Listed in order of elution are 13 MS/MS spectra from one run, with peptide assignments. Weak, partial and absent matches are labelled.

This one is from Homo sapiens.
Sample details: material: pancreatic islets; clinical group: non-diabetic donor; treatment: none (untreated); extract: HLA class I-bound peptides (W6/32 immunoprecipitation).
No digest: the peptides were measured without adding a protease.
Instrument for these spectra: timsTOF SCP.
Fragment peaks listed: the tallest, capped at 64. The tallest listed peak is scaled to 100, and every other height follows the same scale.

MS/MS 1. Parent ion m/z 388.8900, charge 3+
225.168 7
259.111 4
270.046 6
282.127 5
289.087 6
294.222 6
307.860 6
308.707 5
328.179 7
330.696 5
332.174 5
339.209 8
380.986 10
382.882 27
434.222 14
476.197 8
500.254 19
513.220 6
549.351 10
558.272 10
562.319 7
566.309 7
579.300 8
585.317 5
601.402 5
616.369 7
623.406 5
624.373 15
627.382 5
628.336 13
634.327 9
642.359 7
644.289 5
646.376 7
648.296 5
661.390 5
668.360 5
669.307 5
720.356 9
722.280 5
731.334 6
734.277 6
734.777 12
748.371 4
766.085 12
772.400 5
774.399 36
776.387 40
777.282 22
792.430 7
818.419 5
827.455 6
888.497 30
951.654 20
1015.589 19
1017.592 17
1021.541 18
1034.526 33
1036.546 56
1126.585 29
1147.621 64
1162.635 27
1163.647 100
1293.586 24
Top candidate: no reliable match
Precursor neutral mass: 1163.648 Da

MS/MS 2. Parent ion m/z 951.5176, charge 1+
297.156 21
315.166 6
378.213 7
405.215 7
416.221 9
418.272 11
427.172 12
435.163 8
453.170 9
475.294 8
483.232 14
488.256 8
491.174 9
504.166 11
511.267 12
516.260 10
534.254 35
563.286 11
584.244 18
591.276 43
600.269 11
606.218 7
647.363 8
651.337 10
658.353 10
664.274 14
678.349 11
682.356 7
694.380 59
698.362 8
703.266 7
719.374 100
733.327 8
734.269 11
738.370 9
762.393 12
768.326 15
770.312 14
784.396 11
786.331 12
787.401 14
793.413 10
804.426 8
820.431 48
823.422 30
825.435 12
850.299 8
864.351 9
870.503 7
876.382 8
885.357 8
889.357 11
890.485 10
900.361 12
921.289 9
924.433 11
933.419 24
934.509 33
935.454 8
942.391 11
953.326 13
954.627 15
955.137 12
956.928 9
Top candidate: KEFEGKTL (good)
Precursor mass error: +3.2 ppm | Precursor neutral mass: 950.510 Da | Order not fixed by the main ion series: none
Labelled peaks: int(EGK-H2O) (297.156), int(EGK) (315.166), b3 (405.215), int(EGKT) (416.221), y4 (418.272), b4 (534.254), a5 (563.286), b5 (591.276), y6 (694.380), b6 (719.374), b7 (820.431), y7 (823.422), precursor-NH3 (934.509)

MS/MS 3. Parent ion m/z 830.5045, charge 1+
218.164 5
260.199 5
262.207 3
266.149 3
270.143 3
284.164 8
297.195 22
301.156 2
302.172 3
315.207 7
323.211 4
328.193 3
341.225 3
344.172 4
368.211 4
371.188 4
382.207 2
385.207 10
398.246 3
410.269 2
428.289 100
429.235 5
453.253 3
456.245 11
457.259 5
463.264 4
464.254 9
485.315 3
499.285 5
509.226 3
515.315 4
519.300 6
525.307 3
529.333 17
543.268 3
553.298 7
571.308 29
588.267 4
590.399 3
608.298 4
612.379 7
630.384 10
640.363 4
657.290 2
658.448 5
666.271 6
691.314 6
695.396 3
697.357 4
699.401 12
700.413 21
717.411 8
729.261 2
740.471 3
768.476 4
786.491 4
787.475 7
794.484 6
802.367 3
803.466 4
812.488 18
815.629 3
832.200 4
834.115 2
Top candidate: ISTTPAKL (good)
Precursor mass error: +7.6 ppm | Precursor neutral mass: 829.497 Da | Order not fixed by the main ion series: P5-A6
Labelled peaks: y2 (260.199), int(TPA) (270.143), int(PAK) (297.195), b3 (302.172), int(TTPA) (371.188), b4-H2O (385.207), int(TPAK) (398.246), y4 (428.289), y5 (529.333), b6-H2O (553.298), b6 (571.308), y6-H2O (612.379), y6 (630.384), b7 (699.401), y7 (717.411), precursor-H2O (812.488)

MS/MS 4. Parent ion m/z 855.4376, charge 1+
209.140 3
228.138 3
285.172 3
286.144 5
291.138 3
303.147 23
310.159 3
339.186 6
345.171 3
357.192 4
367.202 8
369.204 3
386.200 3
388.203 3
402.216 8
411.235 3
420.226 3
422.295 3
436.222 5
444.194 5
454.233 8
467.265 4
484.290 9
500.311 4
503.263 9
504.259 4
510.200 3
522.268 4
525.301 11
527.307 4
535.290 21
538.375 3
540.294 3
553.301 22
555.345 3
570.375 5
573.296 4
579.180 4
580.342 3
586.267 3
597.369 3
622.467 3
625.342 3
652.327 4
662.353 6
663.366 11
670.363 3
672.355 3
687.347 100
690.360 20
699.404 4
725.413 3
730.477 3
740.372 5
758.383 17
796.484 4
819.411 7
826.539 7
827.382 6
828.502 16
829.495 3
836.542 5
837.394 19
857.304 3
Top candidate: PAPSTVHF (good)
Precursor mass error: +2.0 ppm | Precursor neutral mass: 854.430 Da | Order not fixed by the main ion series: P3-S4
Labelled peaks: int(PST) (286.144), y2 (303.147), y3 (402.216), b5-H2O (436.222), b5 (454.233), y4 (503.263), y4 iso1 (504.259), int(PSTVH) (522.268), a6 (525.301), b6-H2O (535.290), b6 (553.301), b7-H2O (672.355), y6 (687.347), b7 (690.360), y7-H2O (740.372), y7 (758.383)

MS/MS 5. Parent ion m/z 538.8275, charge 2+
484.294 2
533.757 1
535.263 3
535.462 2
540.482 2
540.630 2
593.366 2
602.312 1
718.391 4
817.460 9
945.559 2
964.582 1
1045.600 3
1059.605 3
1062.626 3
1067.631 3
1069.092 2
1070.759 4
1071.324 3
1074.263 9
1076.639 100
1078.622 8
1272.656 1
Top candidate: RVIDYAVKI (good)
Precursor mass error: +1.4 ppm | Precursor neutral mass: 1075.640 Da | Order not fixed by the main ion series: R1-D4, Y5-A6
Labelled peaks: b4 (484.294), y5 (593.366), b6 (718.391), b7 (817.460), b8 (945.559), precursor (1076.639)

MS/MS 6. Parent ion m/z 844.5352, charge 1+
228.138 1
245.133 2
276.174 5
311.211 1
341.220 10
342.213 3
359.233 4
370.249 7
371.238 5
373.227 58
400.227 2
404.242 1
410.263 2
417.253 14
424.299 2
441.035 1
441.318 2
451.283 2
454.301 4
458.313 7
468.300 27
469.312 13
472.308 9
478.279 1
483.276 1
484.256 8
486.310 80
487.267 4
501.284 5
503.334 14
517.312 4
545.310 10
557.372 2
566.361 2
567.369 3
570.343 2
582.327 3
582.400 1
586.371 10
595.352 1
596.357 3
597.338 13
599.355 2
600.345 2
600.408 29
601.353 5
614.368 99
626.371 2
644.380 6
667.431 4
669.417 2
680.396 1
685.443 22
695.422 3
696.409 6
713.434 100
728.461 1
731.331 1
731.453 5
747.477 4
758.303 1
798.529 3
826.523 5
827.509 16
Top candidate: PFKIQVL (good)
Precursor mass error: +7.2 ppm | Precursor neutral mass: 843.528 Da | Order not fixed by the main ion series: none
Labelled peaks: int(QV) (228.138), b2 (245.133), int(FK) (276.174), y3-H2O (341.220), y3 (359.233), int(KIQ) (370.249), b3 (373.227), y4-H2O (454.301), a4 (458.313), b4-H2O (468.300), int(KIQV) (469.312), y4 (472.308), b4 (486.310), int(FKIQ) (517.312), a5 (586.371), b5-H2O (596.357), b5-NH3 (597.338), y5 (600.408), b5 (614.368), a6 (685.443), b6-H2O (695.422), b6-NH3 (696.409), b6 (713.434), y6 (747.477), precursor-H2O (826.523), precursor-NH3 (827.509)

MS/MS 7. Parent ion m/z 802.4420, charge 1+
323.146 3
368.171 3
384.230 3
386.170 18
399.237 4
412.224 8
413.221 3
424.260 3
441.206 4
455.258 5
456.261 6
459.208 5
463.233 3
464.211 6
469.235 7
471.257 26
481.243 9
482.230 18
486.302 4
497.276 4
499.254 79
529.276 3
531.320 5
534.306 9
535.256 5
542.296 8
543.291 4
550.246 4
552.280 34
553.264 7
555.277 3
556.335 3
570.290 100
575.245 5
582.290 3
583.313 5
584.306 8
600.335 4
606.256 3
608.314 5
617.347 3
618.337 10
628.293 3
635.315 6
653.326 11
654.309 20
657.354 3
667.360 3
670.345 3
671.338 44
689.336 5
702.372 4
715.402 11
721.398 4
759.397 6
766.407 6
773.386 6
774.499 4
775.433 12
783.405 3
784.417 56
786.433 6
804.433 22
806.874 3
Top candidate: SPSNLATL (firm)
Precursor mass error: +14.3 ppm | Precursor neutral mass: 801.435 Da | Order not fixed by the main ion series: P2-S3
Labelled peaks: b4 (386.170), int(PSNL) (412.224), int(PSNL) iso1 (413.221), a5 (471.257), b5-H2O (481.243), b5-NH3 (482.230), b5 (499.254), y5 (531.320), a6 (542.296), a6 iso1 (543.291), b6-H2O (552.280), b6-NH3 (553.264), b6 (570.290), int(PSNLAT) (584.306), y6-H2O (600.335), b7-H2O (653.326), b7-NH3 (654.309), b7 (671.338), y7 (715.402), precursor-H2O (784.417)

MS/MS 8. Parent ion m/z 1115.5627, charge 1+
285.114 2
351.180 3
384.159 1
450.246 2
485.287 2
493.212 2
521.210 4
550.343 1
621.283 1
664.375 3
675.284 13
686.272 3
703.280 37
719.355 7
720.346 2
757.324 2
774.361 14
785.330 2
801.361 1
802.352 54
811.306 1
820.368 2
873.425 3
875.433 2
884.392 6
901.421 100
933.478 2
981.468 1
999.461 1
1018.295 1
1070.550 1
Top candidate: [-17.0265]-QAPGDNHVVPV (good)
Precursor mass error: +13.2 ppm | Precursor neutral mass: 1114.555 Da | Order not fixed by the main ion series: Q1-A2, P3-D5, P10-V11
Labelled peaks: int(NHV) (351.180), int(PGDN) (384.159), int(NHVV) (450.246), int(PGDNH) (521.210), y5 (550.343), y6 (664.375), a7 (675.284), b7 (703.280), a8 (774.361), b8-NH3 (785.330), b8 (802.352), a9 (873.425), b9-NH3 (884.392), b9 (901.421), y9 (933.478)

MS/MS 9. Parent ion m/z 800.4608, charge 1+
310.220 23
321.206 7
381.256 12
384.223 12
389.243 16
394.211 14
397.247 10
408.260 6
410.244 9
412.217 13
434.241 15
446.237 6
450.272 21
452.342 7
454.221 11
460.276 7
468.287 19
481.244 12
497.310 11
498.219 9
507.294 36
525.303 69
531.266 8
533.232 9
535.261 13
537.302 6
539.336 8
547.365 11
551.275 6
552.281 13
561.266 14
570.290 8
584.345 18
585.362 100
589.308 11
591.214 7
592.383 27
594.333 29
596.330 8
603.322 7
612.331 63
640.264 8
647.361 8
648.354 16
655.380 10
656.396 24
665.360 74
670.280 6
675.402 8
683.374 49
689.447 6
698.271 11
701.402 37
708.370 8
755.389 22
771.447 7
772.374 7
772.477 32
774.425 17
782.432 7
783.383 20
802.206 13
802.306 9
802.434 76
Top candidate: GSAPVLSAV (good)
Precursor mass error: +11.9 ppm | Precursor neutral mass: 799.454 Da | Order not fixed by the main ion series: G1-S2, P4-V5
Labelled peaks: int(APVL) (381.256), a5 (384.223), y4 (389.243), b5-H2O (394.211), int(PVLS) (397.247), b5 (412.217), int(PVLSA) (468.287), a6 (497.310), b6-H2O (507.294), b6 (525.303), a7 (584.345), y6 (585.362), b7-H2O (594.333), b7 (612.331), a8 (655.380), y7 (656.396), b8-H2O (665.360), b8 (683.374), precursor-H2O (782.432)

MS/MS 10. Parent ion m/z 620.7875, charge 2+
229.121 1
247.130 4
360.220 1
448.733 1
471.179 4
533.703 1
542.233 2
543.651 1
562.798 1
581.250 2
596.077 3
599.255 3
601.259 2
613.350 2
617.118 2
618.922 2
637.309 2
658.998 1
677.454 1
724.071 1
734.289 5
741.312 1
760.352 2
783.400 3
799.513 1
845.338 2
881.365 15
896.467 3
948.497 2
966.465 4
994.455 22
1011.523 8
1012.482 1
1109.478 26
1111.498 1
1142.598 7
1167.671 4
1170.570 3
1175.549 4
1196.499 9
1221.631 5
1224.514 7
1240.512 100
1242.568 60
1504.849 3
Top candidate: unidentified
Precursor neutral mass: 1239.560 Da

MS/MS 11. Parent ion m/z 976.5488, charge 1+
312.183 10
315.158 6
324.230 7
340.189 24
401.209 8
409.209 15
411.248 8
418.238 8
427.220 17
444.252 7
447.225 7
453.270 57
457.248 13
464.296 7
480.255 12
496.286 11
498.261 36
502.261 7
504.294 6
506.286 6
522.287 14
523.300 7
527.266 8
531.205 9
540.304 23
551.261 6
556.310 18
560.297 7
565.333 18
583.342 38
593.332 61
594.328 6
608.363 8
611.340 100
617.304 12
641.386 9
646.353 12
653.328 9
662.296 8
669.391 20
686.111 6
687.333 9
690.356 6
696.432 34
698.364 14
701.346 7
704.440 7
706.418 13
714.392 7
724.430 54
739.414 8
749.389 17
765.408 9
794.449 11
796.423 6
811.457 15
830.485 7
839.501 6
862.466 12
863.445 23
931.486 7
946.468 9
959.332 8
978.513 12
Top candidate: LPLESALSF (good)
Precursor mass error: +14.2 ppm | Precursor neutral mass: 975.542 Da | Order not fixed by the main ion series: P2-L3
Labelled peaks: b3 (324.230), int(PLE) (340.189), int(LESA) (401.209), int(PLES) (427.220), b4 (453.270), int(PLESA) (498.261), b5-H2O (522.287), b5 (540.304), a6 (583.342), b6-H2O (593.332), b6-H2O iso1 (594.328), b6 (611.340), y6 (653.328), a7 (696.432), b7-H2O (706.418), b7 (724.430), b8 (811.457), y8 (863.445)

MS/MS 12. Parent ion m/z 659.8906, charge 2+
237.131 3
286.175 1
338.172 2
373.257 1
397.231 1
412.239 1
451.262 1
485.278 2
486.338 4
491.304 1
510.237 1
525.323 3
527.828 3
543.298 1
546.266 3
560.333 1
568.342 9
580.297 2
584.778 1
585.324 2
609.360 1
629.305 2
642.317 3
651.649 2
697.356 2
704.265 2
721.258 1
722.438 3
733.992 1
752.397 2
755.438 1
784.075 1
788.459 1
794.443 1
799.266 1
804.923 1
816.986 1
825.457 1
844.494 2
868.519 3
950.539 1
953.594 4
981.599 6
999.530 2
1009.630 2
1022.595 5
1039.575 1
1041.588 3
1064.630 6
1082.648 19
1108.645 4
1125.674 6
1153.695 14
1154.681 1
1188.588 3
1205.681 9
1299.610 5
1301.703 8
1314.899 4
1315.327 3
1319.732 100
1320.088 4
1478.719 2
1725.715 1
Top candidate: LPWKPVFITAF (firm)
Precursor mass error: +13.7 ppm | Precursor neutral mass: 1317.767 Da | Order not fixed by the main ion series: P5-F7
Labelled peaks: y2 (237.131), int(ITA) (286.175), y3 (338.172), b3 (397.231), int(PWK) (412.239), y4 (451.262), b8 2+ (491.304), b4 (525.323), b10-H2O 2+ (568.342), y5-H2O (580.297), int(PWKPVF) (755.438), y7 (794.443), b7 (868.519), a8 (953.594), b8 (981.599), b9-H2O (1064.630), b9 (1082.648), y9 (1108.645), b10 (1153.695), b10 iso1 (1154.681), y10 (1205.681)

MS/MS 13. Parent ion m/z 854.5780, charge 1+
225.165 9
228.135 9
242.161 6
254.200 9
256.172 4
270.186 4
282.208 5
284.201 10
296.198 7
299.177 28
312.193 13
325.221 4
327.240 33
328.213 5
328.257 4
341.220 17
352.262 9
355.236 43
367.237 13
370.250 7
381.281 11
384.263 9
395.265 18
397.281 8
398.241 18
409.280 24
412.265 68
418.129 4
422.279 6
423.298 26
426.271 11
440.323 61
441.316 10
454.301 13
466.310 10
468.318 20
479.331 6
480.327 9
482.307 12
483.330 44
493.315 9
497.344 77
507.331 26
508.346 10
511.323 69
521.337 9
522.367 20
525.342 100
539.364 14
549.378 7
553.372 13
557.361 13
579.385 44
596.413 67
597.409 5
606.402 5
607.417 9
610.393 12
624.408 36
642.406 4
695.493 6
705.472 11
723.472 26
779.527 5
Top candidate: ALLGLGVVL (good)
Precursor mass error: +8.2 ppm | Precursor neutral mass: 853.571 Da | Order not fixed by the main ion series: A1-L3
Labelled peaks: int(GLG) (228.135), int(LGV) (270.186), int(LLG) (284.201), a4 (327.240), int(LGLG) (341.220), b4 (355.236), int(LLGL) (397.281), a5 (440.323), b5 (468.318), a6 (497.344), b6-H2O (507.331), b6 (525.342), y6 (557.361), a7 (596.413), a7 iso1 (597.409), b7-H2O (606.402), b7 (624.408), b8-H2O (705.472), b8 (723.472)